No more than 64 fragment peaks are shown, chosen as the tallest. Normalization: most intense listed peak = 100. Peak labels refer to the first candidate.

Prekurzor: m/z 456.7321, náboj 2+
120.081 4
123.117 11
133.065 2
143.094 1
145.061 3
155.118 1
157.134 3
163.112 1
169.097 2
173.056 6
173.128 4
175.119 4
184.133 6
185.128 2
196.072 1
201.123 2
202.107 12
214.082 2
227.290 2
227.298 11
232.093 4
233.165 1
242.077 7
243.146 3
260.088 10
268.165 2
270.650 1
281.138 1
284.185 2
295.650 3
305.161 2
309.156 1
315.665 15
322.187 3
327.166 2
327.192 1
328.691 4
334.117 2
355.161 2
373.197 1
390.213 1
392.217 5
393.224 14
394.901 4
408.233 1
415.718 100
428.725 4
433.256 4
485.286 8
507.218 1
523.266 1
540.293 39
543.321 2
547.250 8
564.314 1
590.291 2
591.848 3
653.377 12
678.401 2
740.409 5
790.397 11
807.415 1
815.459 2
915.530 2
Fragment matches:
540.29	y4
393.22	y3
653.38	y5
260.09	b3
242.08	b3-H2O
173.06	b2
740.41	y6
175.12	y1
120.08	immonium F
232.09	a3
145.06	a2
322.19	y2
355.16	b4-H2O
305.16	y2-NH3
270.65	y4²⁺
327.19	y5²⁺
390.21	y7-H2O²⁺
523.27	y4-NH3
Candidate: N[+0.9840]GSLFAFR
ID confidence: 0.99
Error: -0.5 ppm; Matched intensity: 31%; Bonds covered: 6 of 7; Protein's organism: Homo sapiens; Neutral mass: 911.450 Da; Order not fixed by the main ion series: N1-G2

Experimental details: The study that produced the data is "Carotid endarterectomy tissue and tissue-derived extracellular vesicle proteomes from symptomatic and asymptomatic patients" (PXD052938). Sample organism: Homo sapiens. The peptides result from digestion with trypsin. The instrument was Orbitrap Exploris 480, and the fragmentation method was HCD.